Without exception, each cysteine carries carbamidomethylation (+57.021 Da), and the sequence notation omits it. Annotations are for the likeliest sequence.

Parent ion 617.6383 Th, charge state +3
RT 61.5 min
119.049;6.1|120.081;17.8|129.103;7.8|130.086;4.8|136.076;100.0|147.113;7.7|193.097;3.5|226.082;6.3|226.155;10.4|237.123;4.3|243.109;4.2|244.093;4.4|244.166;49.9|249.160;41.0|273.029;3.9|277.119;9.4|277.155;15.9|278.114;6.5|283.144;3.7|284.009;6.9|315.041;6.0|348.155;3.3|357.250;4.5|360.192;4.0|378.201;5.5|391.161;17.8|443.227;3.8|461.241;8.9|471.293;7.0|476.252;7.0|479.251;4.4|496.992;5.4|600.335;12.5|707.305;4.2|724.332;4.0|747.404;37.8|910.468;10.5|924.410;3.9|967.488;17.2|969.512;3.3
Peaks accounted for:
* 147.11 = y_1
* 244.17 = y_2
* 357.25 = y_3
* 471.29 = y_4
* 600.34 = y_5
* 747.40 = y_6
* 910.47 = y_7
* 967.49 = y_8
* 277.16 = b_2
* 378.20 = b_3
* 479.25 = b_4
* 129.10 = y_1-H2O
* 130.09 = y_1-NH3
* 226.16 = y_2-H2O
* 360.19 = b_3-H2O
* 461.24 = b_4-H2O
* 924.41 = b_8-NH3
* 249.16 = a_2
* 226.08 = EN-H2O internal
* 243.11 = NQ internal
* 244.09 = EN internal
* 277.12 = FE internal
* 278.11 = YN internal
* 391.16 = FEN internal
* 120.08 = imm(F)
* 136.08 = imm(Y)
Assignment: YLTTYNQGYFENIPK, very strong, 99%
Modifications: none
Theoretical neutral mass: 1849.8887 Da
Matched intensity: 87%
Protein match: Stabilizer of axonemal microtubules 4 (SAXO4, Q7Z5V6)
Protein positions: 341-355
Measured neutral mass: 1849.893 Da
Residues whose order the peaks leave open: Y1-L2, Y5-Q7

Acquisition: The origin of the sample is Homo sapiens. Peptides were produced with trypsin as the protease. Method used for fragmentation: HCD.